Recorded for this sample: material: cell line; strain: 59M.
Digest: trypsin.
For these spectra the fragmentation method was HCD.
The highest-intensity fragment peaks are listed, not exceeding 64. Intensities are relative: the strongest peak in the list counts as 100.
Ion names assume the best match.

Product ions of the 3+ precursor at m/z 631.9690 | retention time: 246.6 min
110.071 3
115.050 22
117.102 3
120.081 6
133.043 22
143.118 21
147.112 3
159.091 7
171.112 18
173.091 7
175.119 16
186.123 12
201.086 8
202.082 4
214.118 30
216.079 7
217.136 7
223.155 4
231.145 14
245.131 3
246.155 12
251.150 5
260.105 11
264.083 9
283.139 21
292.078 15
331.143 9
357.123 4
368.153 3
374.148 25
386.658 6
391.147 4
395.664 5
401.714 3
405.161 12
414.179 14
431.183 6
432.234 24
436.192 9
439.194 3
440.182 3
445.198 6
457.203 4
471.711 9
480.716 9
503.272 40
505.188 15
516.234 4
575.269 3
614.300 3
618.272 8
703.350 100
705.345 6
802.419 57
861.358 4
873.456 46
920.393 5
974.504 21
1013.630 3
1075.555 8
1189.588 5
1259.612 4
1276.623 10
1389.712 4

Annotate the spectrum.
b1 = 115.050, C(cam) immonium = 133.043, AV-CO internal = 143.118, W immonium = 159.091, AV internal = 171.112, TA internal = 173.091, y1 = 175.119, a2 = 186.123, AE internal = 201.086, SN internal = 202.082, b2 = 214.118, ML-CO internal = 217.136, ML internal = 245.131, y2 = 246.155, VC[Carbamidomethyl] internal = 260.105, C[Carbamidomethyl]M-CO internal = 264.083, C[Carbamidomethyl]M internal = 292.078, b3 = 374.148, VC[Carbamidomethyl]M internal = 391.147, y7++ = 401.714, C[Carbamidomethyl]ML internal = 405.161, y3 = 432.234, y4 = 503.272, b4 = 505.188, y5-H2O = 614.300, b5 = 618.272, y6 = 703.350, y7 = 802.419, y8 = 873.456, b8 = 920.393, y9 = 974.504, y10 = 1075.555, y11 = 1189.588, y12 = 1276.623, y13 = 1389.712

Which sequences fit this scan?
{"[Carbamyl]-AVC[Carbamidomethyl]MLSNTTAVAEAWAR": "almost certain"}

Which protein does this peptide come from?
Tubulin alpha-1C chain (TUBA1C, Q9BQE3), residues 374 to 390.

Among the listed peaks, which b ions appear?
b1, b2, b3, b4, b5 and b8.

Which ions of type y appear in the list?
y1, y2, y3, y4, y6, y7, y8, y9, y10, y11, y12 and y13.